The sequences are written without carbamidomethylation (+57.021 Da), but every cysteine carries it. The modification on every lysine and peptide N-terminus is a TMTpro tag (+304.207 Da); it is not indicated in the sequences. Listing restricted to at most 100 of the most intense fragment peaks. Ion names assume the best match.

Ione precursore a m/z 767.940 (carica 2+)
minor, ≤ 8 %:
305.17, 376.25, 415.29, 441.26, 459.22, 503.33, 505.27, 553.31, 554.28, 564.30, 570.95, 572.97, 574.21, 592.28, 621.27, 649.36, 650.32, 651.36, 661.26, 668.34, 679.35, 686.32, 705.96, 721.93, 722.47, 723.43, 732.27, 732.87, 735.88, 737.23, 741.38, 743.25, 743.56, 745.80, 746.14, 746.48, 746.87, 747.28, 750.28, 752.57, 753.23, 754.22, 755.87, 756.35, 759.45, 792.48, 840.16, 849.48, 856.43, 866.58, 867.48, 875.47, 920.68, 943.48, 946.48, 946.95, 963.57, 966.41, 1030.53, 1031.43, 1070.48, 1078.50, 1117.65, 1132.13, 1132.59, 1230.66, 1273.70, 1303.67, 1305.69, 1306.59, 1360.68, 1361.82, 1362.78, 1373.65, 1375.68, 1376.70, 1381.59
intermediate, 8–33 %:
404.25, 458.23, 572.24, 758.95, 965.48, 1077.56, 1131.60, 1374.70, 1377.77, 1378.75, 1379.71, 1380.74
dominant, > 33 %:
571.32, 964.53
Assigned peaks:
458.23	y4
571.32	y5
743.25	y7
856.43	y8
943.48	y9
1030.53	y10
1131.60	y11
404.25	b1
505.27	b2
592.28	b3
679.35	b4
792.48	b5
964.53	b7
1077.56	b8
441.26	y4-NH3
553.31	y5-H2O
376.25	a1
758.95	prec-H2O^2
459.22	y4+i
572.24	y5+i
965.48	b7+i
1031.43	y10+i
1078.50	b8+i
Match: VTSSLGDIPVSR
Chance of being right: 99%
PTMs: only the fixed ones
Monoisotopic mass: 1533.8687 Da
Backbone bonds with an ion: 7 of 11
From protein: ADP-ribosylation factor-binding protein GGA2 (GGA2, Q9UJY4)
Residues: 324-335

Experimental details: The biological material was derived from Homo sapiens. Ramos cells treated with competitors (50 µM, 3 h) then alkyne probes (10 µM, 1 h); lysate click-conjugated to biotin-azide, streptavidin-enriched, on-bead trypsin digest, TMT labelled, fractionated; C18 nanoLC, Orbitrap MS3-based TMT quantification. Sample details: strain: Ramos; material: cells; extract: streptavidin enrichment of probe-labelled proteins (protein-directed ABPP); method: TMT multiplex, MS3, Orbitrap; multiplexed conditions: DMSO or competitors FWG-1A, FWG-1B, FWG-2A, FWG-2B (50 µM, 3 h) followed by alkyne probes FWG-3A, FWG-3B, FWG-4A, FWG-4B (10 µM, 1 h); fraction: 07. Protease for the digest: trypsin. Tandem mass spectra were obtained by CID. Low-resolution MS/MS; allow 0.5 m/z on fragment masses.